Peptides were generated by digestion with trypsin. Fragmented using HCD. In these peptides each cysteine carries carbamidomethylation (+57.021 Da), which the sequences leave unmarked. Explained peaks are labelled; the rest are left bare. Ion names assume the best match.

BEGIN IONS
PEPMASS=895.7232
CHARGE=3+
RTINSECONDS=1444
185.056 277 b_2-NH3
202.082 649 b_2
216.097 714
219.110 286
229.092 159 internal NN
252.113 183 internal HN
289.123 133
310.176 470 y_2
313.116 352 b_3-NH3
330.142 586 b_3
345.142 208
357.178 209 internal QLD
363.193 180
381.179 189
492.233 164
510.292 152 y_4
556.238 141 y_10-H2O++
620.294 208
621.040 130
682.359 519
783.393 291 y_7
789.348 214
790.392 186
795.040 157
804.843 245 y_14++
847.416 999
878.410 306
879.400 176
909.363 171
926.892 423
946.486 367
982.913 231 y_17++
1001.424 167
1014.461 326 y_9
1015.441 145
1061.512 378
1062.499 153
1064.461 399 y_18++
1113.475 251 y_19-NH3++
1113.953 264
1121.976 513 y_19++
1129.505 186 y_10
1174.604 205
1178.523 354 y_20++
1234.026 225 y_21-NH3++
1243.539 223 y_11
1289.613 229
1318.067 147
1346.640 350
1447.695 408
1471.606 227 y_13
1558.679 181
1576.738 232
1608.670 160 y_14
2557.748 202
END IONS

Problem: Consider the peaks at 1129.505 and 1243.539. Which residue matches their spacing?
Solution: The gap equals 114.034 and corresponds to asparagine (N), which has a residue mass of 114.043.

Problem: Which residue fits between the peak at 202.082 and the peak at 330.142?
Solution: For a gap of 128.060, the match is glutamine (Q), with residue mass 128.059.

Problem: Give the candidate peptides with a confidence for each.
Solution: SNQLDYINEHNNNDACGDTSLYK
Est. probability: 99%